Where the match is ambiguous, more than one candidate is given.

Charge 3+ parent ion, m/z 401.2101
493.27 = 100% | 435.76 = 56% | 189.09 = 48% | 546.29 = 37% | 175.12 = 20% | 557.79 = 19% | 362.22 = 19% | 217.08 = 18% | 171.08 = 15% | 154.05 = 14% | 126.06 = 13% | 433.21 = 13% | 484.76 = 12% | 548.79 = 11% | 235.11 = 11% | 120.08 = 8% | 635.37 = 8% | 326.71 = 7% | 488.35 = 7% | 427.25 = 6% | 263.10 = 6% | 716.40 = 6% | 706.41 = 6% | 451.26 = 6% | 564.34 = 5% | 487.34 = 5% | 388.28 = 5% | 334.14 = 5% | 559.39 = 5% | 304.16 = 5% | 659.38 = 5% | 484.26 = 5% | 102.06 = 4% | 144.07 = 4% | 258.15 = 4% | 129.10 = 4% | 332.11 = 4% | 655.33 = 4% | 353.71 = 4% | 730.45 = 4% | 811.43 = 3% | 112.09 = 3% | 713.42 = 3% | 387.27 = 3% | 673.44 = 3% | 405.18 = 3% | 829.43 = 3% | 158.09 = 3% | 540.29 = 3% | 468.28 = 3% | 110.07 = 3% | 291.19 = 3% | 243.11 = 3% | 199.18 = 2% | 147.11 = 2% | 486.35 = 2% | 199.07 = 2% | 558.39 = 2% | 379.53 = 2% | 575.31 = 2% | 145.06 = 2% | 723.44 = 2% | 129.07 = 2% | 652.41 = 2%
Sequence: SEDFAALHRR (confidence 0.99)
Modifications: none; Molecular formula: C51H80N18O16; Bond coverage: 8 of 9; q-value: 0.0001; Measured neutral mass: 1200.608 Da; Residues whose order the peaks leave open: H8-R9
Explained peaks: 102.06 -> Imm-E | 110.07 -> Imm-H | 112.09 -> Imm-R-NH3 | 120.08 -> Imm-F | 158.09 -> y1-NH3 | 175.12 -> y1 | 189.09 -> a2 | 199.07 -> b2-H2O | 217.08 -> b2 | 235.11 -> internal DF-CO | 263.10 -> internal DF | 291.19 -> y4²⁺ | 326.71 -> y5²⁺ | 332.11 -> b3 | 334.14 -> internal DFA | 353.71 -> y6-NH3²⁺ | 362.22 -> y6²⁺ | 405.18 -> internal DFAA | 427.25 -> y7-NH3²⁺ | 435.76 -> y7²⁺ | 451.26 -> y3-NH3 | 468.28 -> y3 | 484.26 -> y8-H2O²⁺ | 484.76 -> y8-NH3²⁺ | 493.27 -> y8²⁺ | 548.79 -> y9-H2O²⁺ | 557.79 -> y9²⁺ | 564.34 -> y4-NH3 | 635.37 -> y5-NH3 | 706.41 -> y6-NH3 | 723.44 -> y6

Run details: Source organism: Desulfofundulus sp. TPOSR. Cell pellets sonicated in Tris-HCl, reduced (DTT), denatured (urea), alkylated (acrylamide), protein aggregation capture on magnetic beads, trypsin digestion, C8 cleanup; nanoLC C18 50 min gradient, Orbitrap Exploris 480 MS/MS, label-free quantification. The protease used was trypsin. Recorded with HCD fragmentation (instrument: Orbitrap Exploris 480).